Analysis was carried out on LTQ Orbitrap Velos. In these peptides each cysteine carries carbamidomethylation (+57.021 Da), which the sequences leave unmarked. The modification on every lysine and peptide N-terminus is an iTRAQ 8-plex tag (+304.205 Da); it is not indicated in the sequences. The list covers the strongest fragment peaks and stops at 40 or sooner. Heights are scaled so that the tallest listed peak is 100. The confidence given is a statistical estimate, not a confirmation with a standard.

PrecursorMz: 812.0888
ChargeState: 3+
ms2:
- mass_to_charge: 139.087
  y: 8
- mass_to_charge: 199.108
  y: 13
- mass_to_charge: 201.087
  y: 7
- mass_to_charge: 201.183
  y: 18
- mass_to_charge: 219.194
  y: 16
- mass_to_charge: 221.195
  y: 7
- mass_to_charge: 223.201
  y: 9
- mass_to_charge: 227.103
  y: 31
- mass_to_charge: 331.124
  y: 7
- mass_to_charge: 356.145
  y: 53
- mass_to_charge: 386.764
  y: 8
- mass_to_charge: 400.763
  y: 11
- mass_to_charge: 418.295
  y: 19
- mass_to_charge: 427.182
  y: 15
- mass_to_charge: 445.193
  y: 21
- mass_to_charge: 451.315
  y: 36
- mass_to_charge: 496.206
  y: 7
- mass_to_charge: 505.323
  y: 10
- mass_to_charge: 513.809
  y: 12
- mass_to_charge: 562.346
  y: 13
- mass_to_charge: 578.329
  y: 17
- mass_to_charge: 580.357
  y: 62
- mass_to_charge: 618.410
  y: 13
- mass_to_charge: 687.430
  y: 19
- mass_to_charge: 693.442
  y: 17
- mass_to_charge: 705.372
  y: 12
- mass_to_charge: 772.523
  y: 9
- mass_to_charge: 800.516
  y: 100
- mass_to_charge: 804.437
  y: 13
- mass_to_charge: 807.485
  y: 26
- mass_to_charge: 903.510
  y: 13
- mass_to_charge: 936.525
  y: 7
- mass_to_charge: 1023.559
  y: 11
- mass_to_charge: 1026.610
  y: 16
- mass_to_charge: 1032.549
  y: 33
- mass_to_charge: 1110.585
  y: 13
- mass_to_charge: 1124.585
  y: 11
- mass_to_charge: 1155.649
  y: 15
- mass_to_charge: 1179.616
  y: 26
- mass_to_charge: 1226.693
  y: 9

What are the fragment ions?
199.108 internal PE-CO
201.087 internal EA
227.103 internal PE
331.124 internal SEN
356.145 internal PEE
418.295 b1
427.182 internal PEEA
451.315 y1
505.323 b2
562.346 y2-H2O
580.357 y2
618.410 b3
687.430 b4-H3PO4
693.442 y3
800.516 b5-H3PO4
807.485 y4
936.525 y5
1023.559 y6
1026.610 b7-H3PO4
1110.585 y7
1124.585 b7
1155.649 b8-H3PO4
1226.693 b9-H3PO4

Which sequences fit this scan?
1) LSLS(ph)LPEEASSENIEK	0.99

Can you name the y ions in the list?
y1, y2, y3, y4, y5, y6 and y7.

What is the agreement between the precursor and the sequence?
Theoretical m/z = 812.0907, thus error = -2.3 ppm.

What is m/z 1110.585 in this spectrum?
mz=1110.585; ion=y7; description=the last 7 residues (SSENIEK), charge 1+

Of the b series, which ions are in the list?
b1, b2, b3 and b7.